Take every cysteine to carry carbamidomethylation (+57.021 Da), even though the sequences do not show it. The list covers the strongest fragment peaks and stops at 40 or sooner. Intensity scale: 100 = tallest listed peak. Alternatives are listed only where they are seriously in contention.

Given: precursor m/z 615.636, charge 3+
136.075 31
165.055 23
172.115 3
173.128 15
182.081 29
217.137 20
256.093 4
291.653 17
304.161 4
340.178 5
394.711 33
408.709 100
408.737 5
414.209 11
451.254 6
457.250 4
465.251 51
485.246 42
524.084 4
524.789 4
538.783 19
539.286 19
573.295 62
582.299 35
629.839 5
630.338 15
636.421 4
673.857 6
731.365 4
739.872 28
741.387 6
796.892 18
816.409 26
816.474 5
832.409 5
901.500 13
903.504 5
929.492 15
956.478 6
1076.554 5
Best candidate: RQEAPPHIFSISDNAY - 99%
Modifications: none
Elemental formula: C82H121N23O26
Calculated monoisotopic mass: 1843.8853 Da
Explained intensity: 76%
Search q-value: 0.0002
Observed mass: 1843.886 Da
Residues whose order the peaks leave open: R1-E3, S10-D13
Marked peaks: 136.075 Y immonium; 182.081 y1; 291.653 b5^2; 340.178 b6^2; 408.709 b7^2; 414.209 b3; 457.250 a4; 465.251 b8^2; 485.246 b4; 538.783 b9^2; 539.286 b9^2 M+1; 573.295 b10-18^2; 582.299 b5; 629.839 b11-18^2; 731.365 b13-17^2; 739.872 b13^2; 796.892 b14^2; 816.409 b7; 832.409 b15^2; 901.500 a8; 929.492 b8; 1076.554 b9

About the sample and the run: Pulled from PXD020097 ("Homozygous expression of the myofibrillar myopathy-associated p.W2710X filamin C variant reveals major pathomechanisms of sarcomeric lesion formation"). Organism of origin: Mus musculus. Sample conditions: material: soleus muscle fiber sarcoplasm, laser-microdissected; extract: tryptic digest. The sample was digested using trypsin. Run on Q Exactive.